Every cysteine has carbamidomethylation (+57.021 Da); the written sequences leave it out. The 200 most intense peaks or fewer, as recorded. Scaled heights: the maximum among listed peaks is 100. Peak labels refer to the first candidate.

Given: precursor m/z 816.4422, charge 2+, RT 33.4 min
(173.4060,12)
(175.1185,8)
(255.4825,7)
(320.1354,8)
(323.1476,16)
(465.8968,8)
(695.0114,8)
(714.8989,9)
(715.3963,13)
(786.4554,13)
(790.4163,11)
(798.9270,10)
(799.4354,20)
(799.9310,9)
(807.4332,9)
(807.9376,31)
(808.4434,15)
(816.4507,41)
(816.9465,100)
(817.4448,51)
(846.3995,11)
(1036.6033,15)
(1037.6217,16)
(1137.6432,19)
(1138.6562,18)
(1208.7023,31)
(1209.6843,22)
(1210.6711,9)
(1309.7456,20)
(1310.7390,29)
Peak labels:
  1208.7023 y10
  807.9376 precursor-NH3^2
  1310.7390 y11 M+1
  1309.7456 y11
  1137.6432 y9
  1138.6562 y9 M+1
  323.1476 b3
  1036.6033 y8
  808.4434 precursor-NH3^2 M+1
  715.3963 y12-NH3^2
  786.4554 y6
  714.8989 y12-H2O^2
  807.4332 precursor-H2O^2
  175.1185 y1
Peptide candidates:
  ANHTATHLLQWALR - 90%
Chemical formula: C73H114N24O19; Theoretical neutral mass: 1630.8692 Da; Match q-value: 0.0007; From protein: Alanine--tRNA ligase (alaS, A0A0D8FXD1); Position in protein: 548-561; Organism: Ferrimicrobium acidiphilum; Residues the ladder does not order: A1-H3, H7-L8, L9-L13

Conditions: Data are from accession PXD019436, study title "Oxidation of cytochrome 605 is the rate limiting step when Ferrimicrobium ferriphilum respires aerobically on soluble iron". Sample species: Ferrimicrobium acidiphilum DSM 19497. Sample conditions: strain: DSM 19497; material: cells. Protein digestion was performed with trypsin. Which instrument and fragmentation? Orbitrap Fusion and HCD.